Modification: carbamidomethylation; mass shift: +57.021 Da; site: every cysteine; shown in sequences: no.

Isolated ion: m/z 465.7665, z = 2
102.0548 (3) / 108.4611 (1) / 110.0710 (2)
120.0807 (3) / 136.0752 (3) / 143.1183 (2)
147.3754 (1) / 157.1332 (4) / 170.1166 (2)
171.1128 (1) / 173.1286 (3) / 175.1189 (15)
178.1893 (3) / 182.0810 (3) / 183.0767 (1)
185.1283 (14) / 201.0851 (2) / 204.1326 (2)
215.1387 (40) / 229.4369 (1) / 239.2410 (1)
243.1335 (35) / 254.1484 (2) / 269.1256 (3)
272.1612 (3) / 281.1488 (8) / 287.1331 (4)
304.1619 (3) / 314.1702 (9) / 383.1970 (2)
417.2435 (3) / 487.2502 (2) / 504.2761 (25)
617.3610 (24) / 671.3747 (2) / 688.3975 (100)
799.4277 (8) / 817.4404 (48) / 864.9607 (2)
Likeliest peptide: IEALSIER (0.50); else IEALSLER (0.50)
These differ only by I and L, which have the same mass.
Neutral mass: 929.518 Da
Fragment annotation (top candidate): 688.3975 y6 | 817.4404 y7 | 215.1387 a2 | 243.1335 b2 | 504.2761 y4 | 617.3610 y5 | 175.1189 y1 | 185.1283 int(AL) | 314.1702 b3 | 799.4277 y7-H2O | 157.1332 int(AL-CO) | 287.1331 y2-NH3 | 417.2435 y3 | 272.1612 int(ALS) | 102.0548 imm. E | 304.1619 y2 | 487.2502 y4-NH3 | 671.3747 y6-NH3 | 254.1484 int(ALS-H2O) | 201.0851 int(EA) | 183.0767 int(EA-H2O)

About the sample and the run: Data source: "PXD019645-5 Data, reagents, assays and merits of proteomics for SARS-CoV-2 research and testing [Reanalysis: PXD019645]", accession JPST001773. Enzymatic digestion was performed using trypsin. MS instrument: Orbitrap Fusion Lumos.